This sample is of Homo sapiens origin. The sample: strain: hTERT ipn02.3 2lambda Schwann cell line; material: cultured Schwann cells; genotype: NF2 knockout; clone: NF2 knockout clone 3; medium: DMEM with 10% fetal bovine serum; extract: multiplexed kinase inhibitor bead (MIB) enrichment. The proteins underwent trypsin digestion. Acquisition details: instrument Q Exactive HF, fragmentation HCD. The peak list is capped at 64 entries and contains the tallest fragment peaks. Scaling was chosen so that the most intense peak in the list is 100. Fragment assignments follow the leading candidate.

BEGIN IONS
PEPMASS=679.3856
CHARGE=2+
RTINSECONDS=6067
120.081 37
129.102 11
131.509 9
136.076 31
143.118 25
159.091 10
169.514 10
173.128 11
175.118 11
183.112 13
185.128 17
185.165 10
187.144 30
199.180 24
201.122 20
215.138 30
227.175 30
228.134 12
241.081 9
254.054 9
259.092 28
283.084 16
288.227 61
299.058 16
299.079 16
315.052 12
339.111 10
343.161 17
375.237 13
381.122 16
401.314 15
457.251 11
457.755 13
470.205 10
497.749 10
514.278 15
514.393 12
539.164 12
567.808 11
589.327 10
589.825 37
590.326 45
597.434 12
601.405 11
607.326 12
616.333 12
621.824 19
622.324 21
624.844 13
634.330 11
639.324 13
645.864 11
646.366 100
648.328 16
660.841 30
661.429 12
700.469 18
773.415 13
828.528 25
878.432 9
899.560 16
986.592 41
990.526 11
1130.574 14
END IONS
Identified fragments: y1 at 175.12; y3 at 375.24; y5 at 601.41; y6 at 700.47; y7 at 828.53; y8 at 899.56; y9 at 986.59; b2 at 259.09; b2-H2O at 241.08
Potential peptides:
1) EEISAQVLLSLR - 90%
Modified residues: none; Chemical formula: C59H104N16O20; Theoretical neutral mass: 1356.7613 Da; Neutral mass: 1356.757 Da